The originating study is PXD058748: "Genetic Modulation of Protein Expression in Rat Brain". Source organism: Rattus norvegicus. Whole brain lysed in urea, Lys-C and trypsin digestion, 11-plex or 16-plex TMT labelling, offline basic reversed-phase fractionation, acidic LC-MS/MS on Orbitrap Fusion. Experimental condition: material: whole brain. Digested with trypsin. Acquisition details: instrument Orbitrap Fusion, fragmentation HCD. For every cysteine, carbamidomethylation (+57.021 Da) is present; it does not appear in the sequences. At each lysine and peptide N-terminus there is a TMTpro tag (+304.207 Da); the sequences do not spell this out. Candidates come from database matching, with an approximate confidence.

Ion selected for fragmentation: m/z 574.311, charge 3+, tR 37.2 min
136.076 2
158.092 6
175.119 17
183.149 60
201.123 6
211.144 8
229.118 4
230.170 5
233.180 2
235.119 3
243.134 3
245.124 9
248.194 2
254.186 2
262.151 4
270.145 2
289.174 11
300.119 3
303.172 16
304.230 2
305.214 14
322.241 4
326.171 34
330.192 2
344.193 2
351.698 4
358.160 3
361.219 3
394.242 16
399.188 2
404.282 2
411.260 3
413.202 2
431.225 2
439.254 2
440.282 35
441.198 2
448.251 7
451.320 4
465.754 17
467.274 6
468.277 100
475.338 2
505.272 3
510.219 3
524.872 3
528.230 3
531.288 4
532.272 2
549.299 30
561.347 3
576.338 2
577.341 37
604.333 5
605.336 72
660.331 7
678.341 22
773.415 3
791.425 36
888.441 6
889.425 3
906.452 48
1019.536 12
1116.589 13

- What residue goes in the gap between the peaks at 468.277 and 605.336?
  Delta = 137.059; match: histidine (H) (residue mass 137.059).

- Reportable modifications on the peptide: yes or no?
  No reportable modification.

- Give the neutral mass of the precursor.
  1719.911 Da, i.e. (m/z − 1.00728) × 3.

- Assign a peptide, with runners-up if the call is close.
  1. YHPIDIETSVSR: secure

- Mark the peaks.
  y1 (175.12), y2 (262.15), y3 (361.22), y4 (448.25), y5 (549.30), y6 (678.34), y7 (791.43), y8 (906.45), y9 (1019.54), y10 (1116.59), b1 (468.28), b2 (605.34), b2(2+) (303.17), b3(2+) (351.70), b5(2+) (465.75), y1-NH3 (158.09), y2-NH3 (245.12), y3-NH3 (344.19), y4-NH3 (431.23), y5-H2O (531.29), y5-NH3 (532.27), y6-H2O (660.33), y7-H2O (773.42), y8-H2O (888.44), y8-NH3 (889.43), a1 (440.28), a2 (577.34), int. PI-CO (183.15), int. ID-CO (201.12), int. PI (211.14), int. ID (229.12), int. HP (235.12), int. IE (243.13), int. PID (326.17), int. DIE (358.16), int. PIDI (439.25), Imm-Y (136.08), cleaved tag (305.21)

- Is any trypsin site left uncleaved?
  None were missed.

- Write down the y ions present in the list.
  y1, y2, y3, y4, y5, y6, y7, y8, y9 and y10.

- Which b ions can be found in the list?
  b1, b2, b3 and b5.

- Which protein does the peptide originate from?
  Disco-interacting protein 2 homolog B (Dip2b, A0ABK0M0J6), residues 1516 to 1527.